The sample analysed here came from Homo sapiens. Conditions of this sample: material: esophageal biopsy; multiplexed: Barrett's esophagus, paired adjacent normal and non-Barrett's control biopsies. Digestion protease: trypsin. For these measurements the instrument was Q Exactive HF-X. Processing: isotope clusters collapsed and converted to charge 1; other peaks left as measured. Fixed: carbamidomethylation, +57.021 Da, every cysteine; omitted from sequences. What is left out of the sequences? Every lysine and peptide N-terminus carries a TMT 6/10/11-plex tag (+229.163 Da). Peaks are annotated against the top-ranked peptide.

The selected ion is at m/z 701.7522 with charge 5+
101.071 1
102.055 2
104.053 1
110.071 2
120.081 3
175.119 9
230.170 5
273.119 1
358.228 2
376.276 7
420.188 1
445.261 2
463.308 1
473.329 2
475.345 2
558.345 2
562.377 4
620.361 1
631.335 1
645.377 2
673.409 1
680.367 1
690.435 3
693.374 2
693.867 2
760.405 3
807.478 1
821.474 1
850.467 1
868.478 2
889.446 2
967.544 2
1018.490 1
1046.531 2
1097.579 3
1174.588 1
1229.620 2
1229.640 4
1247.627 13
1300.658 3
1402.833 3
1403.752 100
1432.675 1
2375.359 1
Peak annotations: [(101.071, "immonium Q"), (102.055, "immonium E"), (104.053, "immonium M"), (110.071, "immonium H"), (230.170, "tag ion"), (376.276, "y1"), (445.261, "b2"), (475.345, "y2"), (558.345, "b3"), (562.377, "y3"), (645.377, "b4"), (673.409, "y4-NH3"), (690.435, "y4"), (760.405, "b5"), (821.474, "y5"), (889.446, "b6"), (1018.490, "b7")]
Proposed sequence: TNISDEESEQATEMLVHNAQNLMQSVK [90%]
Theoretical neutral mass: 3503.7278 Da; Precursor mass error: -0.9 ppm; Explained intensity: 20%; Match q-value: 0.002; Protein match: Vinculin (VCL, P18206); Protein's organism: Homo sapiens; Neutral mass: 3503.725 Da